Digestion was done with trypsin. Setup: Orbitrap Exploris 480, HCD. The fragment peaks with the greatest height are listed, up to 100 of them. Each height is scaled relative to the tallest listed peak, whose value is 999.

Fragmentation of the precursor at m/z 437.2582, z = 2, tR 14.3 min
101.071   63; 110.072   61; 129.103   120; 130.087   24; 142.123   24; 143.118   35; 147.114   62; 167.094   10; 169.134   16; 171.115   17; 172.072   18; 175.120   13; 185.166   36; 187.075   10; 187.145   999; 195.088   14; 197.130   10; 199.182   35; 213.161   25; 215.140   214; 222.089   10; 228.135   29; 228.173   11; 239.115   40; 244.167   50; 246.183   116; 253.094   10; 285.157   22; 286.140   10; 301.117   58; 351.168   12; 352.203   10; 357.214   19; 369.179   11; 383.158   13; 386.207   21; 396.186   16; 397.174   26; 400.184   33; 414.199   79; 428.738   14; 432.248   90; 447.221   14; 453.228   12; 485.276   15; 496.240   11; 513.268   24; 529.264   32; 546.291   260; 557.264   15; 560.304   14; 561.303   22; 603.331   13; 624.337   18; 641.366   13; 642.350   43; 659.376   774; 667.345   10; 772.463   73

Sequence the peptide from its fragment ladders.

Precursor m/z = 437.2582, charge = 2+, neutral mass = 872.502 Da.

y ions, from the C-terminus, starting at water plus a proton (19.018):
y1 147.114: +128.096 = K
y2 246.183: +99.069 = V
y(n) 432.248: +186.065 = a gap, perhaps W, or A + D, or E + G
y(n) 546.291: +114.043 = N
y(n) 659.376: +113.085 = L/I
y(n) 772.463: +113.087 = L/I
Subtract the last y ion from the whole peptide (MH+): 101.05 = T

The steps fix TLLN[186.065]VK, where a mass stands for residues that they leave open. Read L as L or I.

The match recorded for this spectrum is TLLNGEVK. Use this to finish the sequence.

Gap 186.065 -> GE (186.064)
Peptide mass: 872.497 Da (calculated).

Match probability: 99%
Marked peaks: 147.11 is y1 +K | 246.18 is y2 +V | 432.25 is y4 +GE | 546.29 is y5 +N | 659.38 is y6 +L | 772.46 is y7 +L | 215.14 is b2 +TL | 129.10 is y1-H2O | 130.09 is y1-NH3 | 228.17 is y2-H2O | 357.21 is y3-H2O | 529.26 is y5-NH3 | 641.37 is y6-H2O | 642.35 is y6-NH3 | 197.13 is b2-H2O | 187.15 is a2 | 172.07 is int. NG | 187.08 is int. GE | 228.14 is int. LN | 285.16 is int. LNG | 286.14 is int. GEV | 301.12 is int. NGE | 400.18 is int. NGEV | 414.20 is int. LNGE